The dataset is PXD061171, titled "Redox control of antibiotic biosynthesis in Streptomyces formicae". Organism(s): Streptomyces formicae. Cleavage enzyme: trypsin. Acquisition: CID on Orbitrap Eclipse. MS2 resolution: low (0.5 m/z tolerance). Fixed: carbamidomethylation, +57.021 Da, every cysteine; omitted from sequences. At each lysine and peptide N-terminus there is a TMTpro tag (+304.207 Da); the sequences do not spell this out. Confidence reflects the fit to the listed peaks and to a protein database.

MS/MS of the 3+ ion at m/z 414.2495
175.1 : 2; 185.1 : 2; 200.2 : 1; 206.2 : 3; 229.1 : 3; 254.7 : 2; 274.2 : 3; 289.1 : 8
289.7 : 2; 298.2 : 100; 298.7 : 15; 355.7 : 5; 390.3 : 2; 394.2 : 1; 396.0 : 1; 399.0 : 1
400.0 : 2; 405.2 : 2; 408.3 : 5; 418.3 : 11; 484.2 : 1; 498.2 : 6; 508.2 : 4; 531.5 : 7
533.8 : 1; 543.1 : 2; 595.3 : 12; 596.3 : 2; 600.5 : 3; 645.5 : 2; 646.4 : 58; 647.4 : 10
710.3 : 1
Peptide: LLDPSHVR 99%
PTMs: only the fixed ones
Formula: C49[13C]7H94N14[15N]2O15
Mass error: +0.5 ppm
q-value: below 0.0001
Protein: Long-chain-fatty-acid--CoA ligase (KY5_0297c, A0A291Q1D9)
Protein positions: 312-319
Measured neutral mass: 1239.727 Da
Fragment assignments:
175.1 : 2 = y1; 185.1 : 2 = unknown; 200.2 : 1 = unknown; 206.2 : 3 = y3²⁺; 229.1 : 3 = unknown; 254.7 : 2 = unknown; 274.2 : 3 = y2; 289.1 : 8 = y5-H2O²⁺
289.7 : 2 = unknown; 298.2 : 100 = y5²⁺; 298.7 : 15 = unknown; 355.7 : 5 = y6²⁺; 390.3 : 2 = unknown; 394.2 : 1 = unknown; 396.0 : 1 = unknown; 399.0 : 1 = unknown
400.0 : 2 = unknown; 405.2 : 2 = unknown; 408.3 : 5 = parent-H2O³⁺; 418.3 : 11 = b1; 484.2 : 1 = unknown; 498.2 : 6 = y4; 508.2 : 4 = unknown; 531.5 : 7 = b2
533.8 : 1 = unknown; 543.1 : 2 = unknown; 595.3 : 12 = y5; 596.3 : 2 = y5 M+1; 600.5 : 3 = unknown; 645.5 : 2 = unknown; 646.4 : 58 = b3; 647.4 : 10 = b3 M+1
710.3 : 1 = y6